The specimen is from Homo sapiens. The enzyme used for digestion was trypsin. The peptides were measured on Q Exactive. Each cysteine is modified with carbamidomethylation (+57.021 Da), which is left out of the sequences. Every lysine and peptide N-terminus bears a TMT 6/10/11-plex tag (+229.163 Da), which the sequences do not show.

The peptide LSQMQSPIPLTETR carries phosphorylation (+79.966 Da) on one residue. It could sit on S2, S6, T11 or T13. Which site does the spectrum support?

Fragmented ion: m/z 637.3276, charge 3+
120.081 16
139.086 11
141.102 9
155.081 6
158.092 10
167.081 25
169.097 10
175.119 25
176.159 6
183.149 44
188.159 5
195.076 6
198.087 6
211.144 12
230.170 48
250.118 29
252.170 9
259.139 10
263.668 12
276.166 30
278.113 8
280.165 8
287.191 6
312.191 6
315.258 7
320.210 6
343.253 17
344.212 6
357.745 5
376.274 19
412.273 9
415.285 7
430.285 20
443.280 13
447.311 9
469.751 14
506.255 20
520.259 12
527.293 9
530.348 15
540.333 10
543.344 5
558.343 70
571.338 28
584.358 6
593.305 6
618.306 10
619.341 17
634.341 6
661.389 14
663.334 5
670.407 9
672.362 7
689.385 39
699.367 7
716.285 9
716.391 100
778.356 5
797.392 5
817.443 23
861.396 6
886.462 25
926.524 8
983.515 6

The observation of b3 at 558.343, b4 at 689.385 and b5 at 817.443 is consistent with S6 and inconsistent with S2. The modification must be on S6, not on T11, to fit y4 at 506.255, y5 at 619.341 and y6 at 716.391. The assignment to S6 agrees with y2 at 276.166, y4 at 506.255 and y6 at 716.391, while the assignment to T13 does not. The answer is S6, corresponding to LSQMQS[Phospho]PIPLTETR.

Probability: 99%
Annotation: 175.119: y1, 276.166: y2, 506.255: y4, 619.341: y5, 716.391: y6, 926.524: y8, 343.253: b1, 430.285: b2, 558.343: b3, 689.385: b4, 817.443: b5, 158.092: y1-NH3, 259.139: y2-NH3, 699.367: y6-NH3, 412.273: b2-H2O, 540.333: b3-H2O, 672.362: b4-NH3, 886.462: b6-H3PO4, 983.515: b7-H3PO4, 315.258: a1, 530.348: a3, 661.389: a4, 183.149: internal PI-CO, 211.144: internal PI, 312.191: internal PLT, 230.170: tag ion